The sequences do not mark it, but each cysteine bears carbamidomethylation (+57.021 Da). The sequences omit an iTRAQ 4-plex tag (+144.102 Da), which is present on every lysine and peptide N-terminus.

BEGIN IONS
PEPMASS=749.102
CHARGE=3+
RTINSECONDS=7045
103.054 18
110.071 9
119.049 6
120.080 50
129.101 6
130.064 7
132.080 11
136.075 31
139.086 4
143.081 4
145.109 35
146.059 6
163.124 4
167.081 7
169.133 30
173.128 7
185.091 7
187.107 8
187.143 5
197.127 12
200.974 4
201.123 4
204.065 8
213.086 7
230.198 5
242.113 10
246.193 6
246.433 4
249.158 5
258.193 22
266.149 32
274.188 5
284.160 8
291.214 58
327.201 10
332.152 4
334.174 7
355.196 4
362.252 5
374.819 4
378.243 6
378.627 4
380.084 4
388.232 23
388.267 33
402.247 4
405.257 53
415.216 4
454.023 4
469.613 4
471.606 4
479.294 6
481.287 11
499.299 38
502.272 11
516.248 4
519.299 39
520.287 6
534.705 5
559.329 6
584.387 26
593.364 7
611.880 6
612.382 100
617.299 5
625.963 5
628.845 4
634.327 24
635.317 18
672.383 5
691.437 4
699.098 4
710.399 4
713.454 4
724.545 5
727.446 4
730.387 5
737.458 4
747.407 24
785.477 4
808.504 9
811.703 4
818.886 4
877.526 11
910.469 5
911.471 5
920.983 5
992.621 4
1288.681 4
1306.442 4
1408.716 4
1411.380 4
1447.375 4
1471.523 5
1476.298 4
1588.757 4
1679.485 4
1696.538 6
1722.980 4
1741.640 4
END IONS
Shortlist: {"LPSGLPVSLLTLYLDNNK": "99%"}
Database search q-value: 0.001
From protein: Lumican (LUM, P51884)
Neutral mass: 2244.284 Da
Stretches of unproven order: P2-G4, P6-V7, S8-L12
Annotation: 291.214 (y1) | 405.257 (y2) | 519.299 (y3) | 634.327 (y4) | 747.407 (y5) | 910.469 (y6) | 258.193 (b1) | 499.299 (b4) | 612.382 (b5) | 808.504 (b7) | 274.188 (y1-NH3) | 388.232 (y2-NH3) | 502.272 (y3-NH3) | 617.299 (y4-NH3) | 730.387 (y5-NH3) | 710.399 (y11-H2O++) | 481.287 (b4-H2O) | 877.526 (b8-H2O) | 230.198 (a1) | 584.387 (a5) | 167.081 (internal PS-H2O) | 169.133 (internal PV-CO) | 173.128 (internal SL-CO) | 185.091 (internal PS) | 187.107 (internal VS) | 197.127 (internal PV) | 201.123 (internal SL) | 242.113 (internal PSG) | 266.149 (internal PVS-H2O) | 284.160 (internal PVS) | 355.196 (internal PSGL) | 136.075 (Y immonium) | 145.109 (whole tag) | 911.471 (y6 isotope)

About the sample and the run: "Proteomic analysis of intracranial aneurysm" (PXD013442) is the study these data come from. The sample derives from Homo sapiens. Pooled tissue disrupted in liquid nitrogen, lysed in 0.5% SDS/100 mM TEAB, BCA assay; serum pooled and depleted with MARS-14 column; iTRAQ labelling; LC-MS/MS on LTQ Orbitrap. Digestion protease: trypsin. How were the spectra acquired? On LTQ Orbitrap, using HCD.